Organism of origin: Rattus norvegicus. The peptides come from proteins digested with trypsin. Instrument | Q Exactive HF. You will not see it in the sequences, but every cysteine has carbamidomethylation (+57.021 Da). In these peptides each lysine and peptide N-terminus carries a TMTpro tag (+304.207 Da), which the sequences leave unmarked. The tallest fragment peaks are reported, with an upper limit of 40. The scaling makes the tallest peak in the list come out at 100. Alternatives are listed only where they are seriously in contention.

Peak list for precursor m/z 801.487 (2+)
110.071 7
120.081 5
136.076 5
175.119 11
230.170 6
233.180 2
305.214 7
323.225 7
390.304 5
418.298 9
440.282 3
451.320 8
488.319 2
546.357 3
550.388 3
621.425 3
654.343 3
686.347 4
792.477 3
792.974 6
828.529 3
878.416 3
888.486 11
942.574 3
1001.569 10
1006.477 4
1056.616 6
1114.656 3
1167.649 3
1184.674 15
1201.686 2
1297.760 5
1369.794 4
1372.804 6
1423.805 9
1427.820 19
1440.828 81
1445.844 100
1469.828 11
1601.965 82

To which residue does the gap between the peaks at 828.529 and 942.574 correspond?
Gap 114.045: asparagine (N), residue mass 114.043.

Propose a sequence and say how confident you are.
LQNNNLLSIIR, probability 0.99

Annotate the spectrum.
1601.965 → prec
1184.674 → y10
175.119 → y1
888.486 → b5
1001.569 → b6
418.298 → b1
305.214 → cleaved tag
792.974 → prec-NH3 2+
1056.616 → y9
390.304 → a1
546.357 → b2
942.574 → y8
1114.656 → b7
792.477 → prec-H2O 2+
828.529 → y7
1167.649 → y10-NH3
1201.686 → b8
488.319 → y4

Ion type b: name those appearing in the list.
b1, b2, b5, b6, b7 and b8.